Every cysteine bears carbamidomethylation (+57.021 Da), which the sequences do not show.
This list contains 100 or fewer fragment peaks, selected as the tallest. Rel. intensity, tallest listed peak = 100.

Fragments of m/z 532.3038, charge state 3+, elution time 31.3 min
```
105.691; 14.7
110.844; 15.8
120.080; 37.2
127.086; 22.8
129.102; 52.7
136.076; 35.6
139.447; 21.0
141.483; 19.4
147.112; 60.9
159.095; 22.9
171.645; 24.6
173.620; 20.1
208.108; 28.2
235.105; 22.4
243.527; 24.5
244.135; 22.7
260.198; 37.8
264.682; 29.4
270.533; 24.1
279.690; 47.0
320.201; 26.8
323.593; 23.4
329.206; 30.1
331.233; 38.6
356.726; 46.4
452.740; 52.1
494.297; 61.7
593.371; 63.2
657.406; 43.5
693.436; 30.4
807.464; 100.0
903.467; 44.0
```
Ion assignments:
y1: 147.112
y2: 260.198
y3: 331.233
y4: 494.297
y5: 593.371
y7: 807.464
b6: 657.406
b6++: 329.206
b8: 903.467
y1-H2O: 129.102
b6-H2O++: 320.201
imm Y: 136.076
Best match: RKTVTAMDVVYALK
Confidence in the match: firm, 99%
Not ruled out: none close
Calculated mass: 1593.8912 Da | Precursor mass error: -1.1 ppm | Explained intensity: 52% | Bonds covered: 8 of 13 | Source protein: Histone H4 (H4C1, P62805) | Location: 79-92

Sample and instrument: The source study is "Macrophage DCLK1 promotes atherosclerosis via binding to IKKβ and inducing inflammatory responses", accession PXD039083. This one is from Homo sapiens. The peptides come from proteins digested with trypsin. Instrument: Q Exactive Plus, HCD.